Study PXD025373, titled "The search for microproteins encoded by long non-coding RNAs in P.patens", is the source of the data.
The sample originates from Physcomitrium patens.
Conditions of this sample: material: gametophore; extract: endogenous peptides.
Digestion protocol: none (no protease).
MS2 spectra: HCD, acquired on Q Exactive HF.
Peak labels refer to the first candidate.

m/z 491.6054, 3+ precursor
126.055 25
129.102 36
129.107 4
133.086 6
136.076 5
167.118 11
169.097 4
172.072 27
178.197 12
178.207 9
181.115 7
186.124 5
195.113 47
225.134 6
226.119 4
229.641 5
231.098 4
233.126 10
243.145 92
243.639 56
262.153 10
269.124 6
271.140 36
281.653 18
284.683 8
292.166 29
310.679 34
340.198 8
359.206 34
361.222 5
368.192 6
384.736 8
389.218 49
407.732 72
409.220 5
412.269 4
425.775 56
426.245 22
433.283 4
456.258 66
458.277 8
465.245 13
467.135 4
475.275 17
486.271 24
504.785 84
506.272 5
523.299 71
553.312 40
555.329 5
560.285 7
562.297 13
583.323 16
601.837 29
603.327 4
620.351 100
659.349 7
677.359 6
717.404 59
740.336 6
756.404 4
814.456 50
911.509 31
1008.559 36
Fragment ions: y4 426.245, y5 523.299, y5++ 262.153, y6 620.351, y6++ 310.679, y7 717.404, y7++ 359.206, y8 814.456, y8++ 407.732, y9 911.509, y9++ 456.258, y10 1008.559, y10++ 504.785, y11++ 553.312, y12++ 601.837, b3 172.072, b4 271.140, b5 368.192, b6 465.245, b7 562.297, b8 659.349, b9 756.404, y4-NH3 409.220, y5-NH3 506.272, y6-NH3 603.327, a4 243.145, a5 340.198, int PP-CO 167.118, int PP 195.113, int PPP 292.166, int PPPP 389.218, int PPPPP 486.271, int PPPPPP 583.323
Best candidate: GGGVPPPPPPPPPPRG (0.99)
Modifications: none
Calculated monoisotopic mass: 1471.7936 Da
Error: +0.5 ppm
Explained intensity: 76%
Precursor neutral mass: 1471.794 Da
Order taken from the database: P13-G16